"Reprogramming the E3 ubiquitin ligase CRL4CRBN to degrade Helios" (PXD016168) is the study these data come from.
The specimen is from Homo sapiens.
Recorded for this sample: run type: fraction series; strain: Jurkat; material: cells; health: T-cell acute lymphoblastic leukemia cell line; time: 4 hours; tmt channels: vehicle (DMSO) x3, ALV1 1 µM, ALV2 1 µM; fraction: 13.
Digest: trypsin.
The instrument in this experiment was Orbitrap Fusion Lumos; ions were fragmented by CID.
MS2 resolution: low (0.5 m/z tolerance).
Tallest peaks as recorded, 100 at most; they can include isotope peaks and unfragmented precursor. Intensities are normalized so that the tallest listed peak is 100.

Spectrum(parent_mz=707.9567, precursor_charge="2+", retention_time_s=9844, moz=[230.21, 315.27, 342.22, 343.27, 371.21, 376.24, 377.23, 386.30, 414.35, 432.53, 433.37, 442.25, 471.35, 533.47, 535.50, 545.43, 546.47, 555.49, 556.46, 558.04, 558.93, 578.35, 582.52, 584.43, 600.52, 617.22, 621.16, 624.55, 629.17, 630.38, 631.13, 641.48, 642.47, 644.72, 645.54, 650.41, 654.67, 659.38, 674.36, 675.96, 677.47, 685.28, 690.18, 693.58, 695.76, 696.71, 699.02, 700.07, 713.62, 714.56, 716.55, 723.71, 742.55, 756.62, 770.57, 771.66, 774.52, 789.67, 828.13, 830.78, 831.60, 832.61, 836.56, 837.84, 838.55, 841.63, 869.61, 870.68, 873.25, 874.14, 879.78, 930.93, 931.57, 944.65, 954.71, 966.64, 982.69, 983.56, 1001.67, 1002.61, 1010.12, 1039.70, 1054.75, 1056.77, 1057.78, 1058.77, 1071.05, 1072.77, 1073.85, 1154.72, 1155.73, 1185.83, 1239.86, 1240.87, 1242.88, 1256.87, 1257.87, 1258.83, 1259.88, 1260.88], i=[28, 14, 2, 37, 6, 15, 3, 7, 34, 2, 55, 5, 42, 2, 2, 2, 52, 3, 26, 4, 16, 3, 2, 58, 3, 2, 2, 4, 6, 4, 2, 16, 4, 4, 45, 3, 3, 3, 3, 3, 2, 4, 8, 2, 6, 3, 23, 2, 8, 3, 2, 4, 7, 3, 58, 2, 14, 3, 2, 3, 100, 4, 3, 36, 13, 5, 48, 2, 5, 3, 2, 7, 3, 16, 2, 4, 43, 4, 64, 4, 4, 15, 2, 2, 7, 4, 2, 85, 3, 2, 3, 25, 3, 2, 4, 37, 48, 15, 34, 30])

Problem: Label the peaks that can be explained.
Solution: 376.24: y1 +K[+229.1629], 433.37: y2 +G, 546.47: y3 +L, 645.54: y4 +V, 774.52: y5 +E, 831.60: y6 +G, 944.65: y7 +I, 1001.67: y8 +G, 1072.77: y9 +A, 343.27: b1 +[+229.1629]-L, 414.35: b2 +A, 471.35: b3 +G, 584.43: b4 +I, 641.48: b5 +G, 770.57: b6 +E, 869.61: b7 +V, 982.69: b8 +L, 1039.70: b9 +G, 756.62: y5-H2O, 1054.75: y9-H2O, 315.27: a1, 386.30: a2, 556.46: a4, 742.55: a6, 841.63: a7, 954.71: a8, 699.02: precursor-H2O(2+), 377.23: y1 iso1, 642.47: b5 iso1, 771.66: b6 iso1, 832.61: y6 iso1, 870.68: b7 iso1, 983.56: b8 iso1, 1002.61: y8 iso1, 1073.85: y9 iso1

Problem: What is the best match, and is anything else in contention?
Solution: [+229.1629]-LAGIGEVLGK[+229.1629] (99%)